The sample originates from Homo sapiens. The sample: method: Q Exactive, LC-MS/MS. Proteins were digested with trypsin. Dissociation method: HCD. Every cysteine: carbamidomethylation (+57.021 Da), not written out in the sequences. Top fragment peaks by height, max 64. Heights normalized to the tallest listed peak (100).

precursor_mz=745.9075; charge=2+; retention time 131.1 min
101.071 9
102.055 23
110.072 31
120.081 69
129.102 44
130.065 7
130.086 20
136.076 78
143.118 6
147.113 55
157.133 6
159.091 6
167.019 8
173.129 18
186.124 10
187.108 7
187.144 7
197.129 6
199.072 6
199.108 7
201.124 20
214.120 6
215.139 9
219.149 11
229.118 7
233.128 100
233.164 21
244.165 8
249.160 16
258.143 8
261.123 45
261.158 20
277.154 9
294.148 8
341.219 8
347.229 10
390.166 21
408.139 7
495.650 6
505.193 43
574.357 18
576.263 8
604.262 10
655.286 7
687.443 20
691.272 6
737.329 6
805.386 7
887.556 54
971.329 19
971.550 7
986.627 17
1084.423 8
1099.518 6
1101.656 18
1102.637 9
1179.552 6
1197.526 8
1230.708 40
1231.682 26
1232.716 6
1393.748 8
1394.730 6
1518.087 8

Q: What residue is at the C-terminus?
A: That is lysine (K).

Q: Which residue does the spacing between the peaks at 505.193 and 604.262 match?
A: They sit 99.069 apart, and that matches valine (V) (residue mass 99.068).

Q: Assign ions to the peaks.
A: y1 +K 147.113; y3 +TV 347.229; y5 +NI 574.357; y6 +I 687.443; y8 +SI 887.556; y9 +V 986.627; y10 +D 1101.656; y12 +YE 1393.748; b2 +PY 261.123; b3 +E 390.166; b4 +D 505.193; b5 +V 604.262; y1-H2O 129.102; y1-NH3 130.086; a2 233.128; a5 576.263; internal-SI-CO 173.129; internal-VS 187.108; internal-IT-CO 187.144; internal-IT-H2O 197.129; internal-SI 201.124; internal-IT 215.139; internal-IIN 341.219; internal-YED 408.139; Imm-E 102.055; Imm-Y 136.076

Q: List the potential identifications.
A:
* PYEDVSIINITVK (near certain, 99%)